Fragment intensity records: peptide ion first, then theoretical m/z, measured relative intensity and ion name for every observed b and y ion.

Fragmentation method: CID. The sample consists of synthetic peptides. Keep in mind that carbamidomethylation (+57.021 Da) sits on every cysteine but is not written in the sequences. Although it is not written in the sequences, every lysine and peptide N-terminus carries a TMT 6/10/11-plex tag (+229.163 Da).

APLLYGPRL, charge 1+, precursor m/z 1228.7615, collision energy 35
385.256, 2 (y3)
398.260, 5 (b2)
442.277, 6 (y4)
511.344, 42 (b3)
605.341, 9 (y5)
624.428, 91 (b4)
718.425, 8 (y6)
787.492, 100 (b5)
831.509, 2 (y7)
844.513, 59 (b6)
928.561, 26 (y8)
941.566, 3 (b7)
1097.667, 61 (b8)

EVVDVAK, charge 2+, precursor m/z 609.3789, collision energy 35
331.208, 15 (y4^2+)
359.213, 46 (b1)
376.276, 36 (y1)
380.742, 3 (y5^2+)
430.276, 20 (y6^2+)
447.313, 34 (y2)
458.281, 43 (b2)
546.381, 100 (y3)
557.350, 26 (b3)
661.408, 38 (y4)
672.377, 95 (b4)
760.477, 38 (y5)
771.445, 22 (b5)
842.482, 22 (b6)
859.545, 43 (y6)

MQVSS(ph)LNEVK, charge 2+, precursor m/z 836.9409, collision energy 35
361.211, 11 (b1)
376.276, 70 (y1)
416.260, 3 (y5^2+)
475.344, 31 (y2)
489.269, 32 (b2)
499.760, 4 (y6^2+)
543.276, 100 (y7^2+)
588.338, 33 (b3)
604.387, 11 (y3)
656.839, 7 (y9^2+)
675.370, 21 (b4)
718.430, 27 (y4)
831.514, 2 (y5)
842.368, 3 (b5)
955.452, 6 (b6)
998.512, 6 (y6)
1069.495, 9 (b7)
1085.544, 13 (y7)
1184.613, 7 (y8)
1198.538, 25 (b8)
1297.606, 32 (b9)
1312.671, 2 (y9)